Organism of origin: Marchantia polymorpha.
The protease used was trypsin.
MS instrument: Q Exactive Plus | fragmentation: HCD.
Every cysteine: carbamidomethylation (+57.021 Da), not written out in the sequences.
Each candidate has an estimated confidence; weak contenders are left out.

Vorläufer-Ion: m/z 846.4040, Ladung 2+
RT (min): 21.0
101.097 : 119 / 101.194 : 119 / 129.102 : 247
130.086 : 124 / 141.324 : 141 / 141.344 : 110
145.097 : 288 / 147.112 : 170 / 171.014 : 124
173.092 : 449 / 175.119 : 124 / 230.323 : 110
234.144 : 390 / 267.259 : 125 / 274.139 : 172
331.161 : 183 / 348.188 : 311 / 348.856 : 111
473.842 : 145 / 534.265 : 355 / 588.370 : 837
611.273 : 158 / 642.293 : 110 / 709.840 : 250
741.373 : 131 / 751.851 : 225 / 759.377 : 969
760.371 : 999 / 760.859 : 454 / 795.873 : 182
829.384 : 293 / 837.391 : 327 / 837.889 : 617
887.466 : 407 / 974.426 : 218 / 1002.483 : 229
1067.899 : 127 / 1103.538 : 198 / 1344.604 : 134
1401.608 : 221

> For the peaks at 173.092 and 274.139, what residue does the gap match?
The difference is 101.047, which corresponds to threonine (T), residue mass 101.048.

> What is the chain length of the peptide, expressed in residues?
Number of residues: 15.

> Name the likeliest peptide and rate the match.
TATSNNTDKPQWNSK, near certain

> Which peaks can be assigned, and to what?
{"y1-H2O": 129.102, "y1-NH3": 130.086, "a2": 145.097, "y1": 147.112, "b2": 173.092, "y2": 234.144, "b3": 274.139, "y3-NH3": 331.161, "y3": 348.188, "y4": 534.265, "y12^2+": 709.840, "y6-H2O": 741.373, "y13-NH3^2+": 751.851, "y6": 759.377, "y13^2+": 760.371, "y14^2+": 795.873, "p-H2O^2+": 837.391, "p-NH3^2+": 837.889, "y7": 887.466, "y8": 1002.483, "y9": 1103.538, "b12": 1344.604}

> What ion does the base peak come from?
The m/z 760.371 peak is y13^2+, meaning the last 13 residues (TSNNTDKPQWNSK), charge 2+.

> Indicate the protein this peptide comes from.
Phosphatidylserine decarboxylase proenzyme 2 (PSD2, A0A2R6WR80), residues 96 to 110.

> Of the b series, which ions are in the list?
b2, b3 and b12.